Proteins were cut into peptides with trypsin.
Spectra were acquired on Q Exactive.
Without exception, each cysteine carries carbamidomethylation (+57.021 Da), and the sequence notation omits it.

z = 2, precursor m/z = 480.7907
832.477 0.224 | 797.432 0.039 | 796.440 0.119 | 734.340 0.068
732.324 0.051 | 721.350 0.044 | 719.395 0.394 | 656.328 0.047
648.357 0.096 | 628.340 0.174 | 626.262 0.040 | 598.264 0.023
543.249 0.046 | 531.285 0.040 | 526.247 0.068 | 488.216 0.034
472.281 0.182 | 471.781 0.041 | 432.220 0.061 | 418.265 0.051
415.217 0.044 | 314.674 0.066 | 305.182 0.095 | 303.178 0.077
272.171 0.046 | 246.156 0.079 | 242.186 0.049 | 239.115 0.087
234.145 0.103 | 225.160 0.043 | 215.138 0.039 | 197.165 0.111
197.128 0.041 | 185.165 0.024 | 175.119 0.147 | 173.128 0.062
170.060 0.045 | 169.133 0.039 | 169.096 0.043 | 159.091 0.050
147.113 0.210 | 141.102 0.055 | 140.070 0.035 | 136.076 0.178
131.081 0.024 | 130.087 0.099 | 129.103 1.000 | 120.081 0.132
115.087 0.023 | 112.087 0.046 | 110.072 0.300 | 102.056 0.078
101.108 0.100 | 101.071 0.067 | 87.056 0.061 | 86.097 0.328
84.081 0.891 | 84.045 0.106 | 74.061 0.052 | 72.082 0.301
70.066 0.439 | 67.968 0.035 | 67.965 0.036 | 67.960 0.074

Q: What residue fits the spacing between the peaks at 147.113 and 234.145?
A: Here the gap is 87.032, a match for serine (S) with its residue mass of 87.032.

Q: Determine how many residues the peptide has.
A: Peptide length = 9 residues.

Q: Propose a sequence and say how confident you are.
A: KLATEIASK
Reliability: secure, 99%

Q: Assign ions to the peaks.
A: 74.061 (imm. T) | 84.045 (imm. E-H2O) | 84.081 (imm. K-NH3) | 86.097 (imm. L/I) | 101.108 (a1) | 102.056 (imm. E) | 129.103 (y1-H2O) | 130.087 (y1-NH3) | 147.113 (y1) | 225.160 (b2-NH3) | 234.145 (y2) | 242.186 (b2) | 305.182 (y3) | 415.217 (internal LATE) | 418.265 (y4) | 471.781 (precursor-H2O(2+)) | 472.281 (precursor-NH3(2+)) | 648.357 (y6) | 719.395 (y7) | 832.477 (y8)

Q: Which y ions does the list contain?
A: y1, y2, y3, y4, y6, y7 and y8.